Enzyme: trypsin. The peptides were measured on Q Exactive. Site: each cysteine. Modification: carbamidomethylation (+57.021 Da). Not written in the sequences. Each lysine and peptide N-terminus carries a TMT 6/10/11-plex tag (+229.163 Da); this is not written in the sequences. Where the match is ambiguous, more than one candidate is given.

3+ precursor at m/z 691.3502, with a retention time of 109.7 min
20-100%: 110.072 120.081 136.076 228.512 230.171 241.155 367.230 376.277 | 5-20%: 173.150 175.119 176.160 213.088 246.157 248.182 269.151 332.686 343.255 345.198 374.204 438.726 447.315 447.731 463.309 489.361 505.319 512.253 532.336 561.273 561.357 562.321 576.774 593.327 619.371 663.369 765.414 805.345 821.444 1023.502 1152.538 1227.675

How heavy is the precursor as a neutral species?
The neutral mass is 2071.029 Da, from (m/z − 1.00728) × 3.

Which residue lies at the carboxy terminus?
Lysine, symbol K.

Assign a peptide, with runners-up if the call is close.
HPEATEEEVMENAK
Posterior probability: 0.99
Other possibilities: none close

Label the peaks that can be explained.
immonium H 110.07, cleaved tag 230.17, b4++ 332.69, b1+ 367.23, b5-H2O++ 374.20, y1+ 376.28, b6-H2O++ 438.73, y2+ 447.32, b6++ 447.73, b7++ 512.25, y3+ 561.36, b8++ 576.77, b3+ 593.33, b5+ 765.41, y5+ 821.44, b7+ 1023.50, b8+ 1152.54

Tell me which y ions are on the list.
y1, y2, y3 and y5.

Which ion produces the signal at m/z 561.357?
The signal at m/z 561.357 is annotated y3+: the last 3 residues (NAK), charge 1+.

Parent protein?
Oligomycin resistance ATP-dependent permease YOR1 (YOR1, P53049), residues 176 to 189.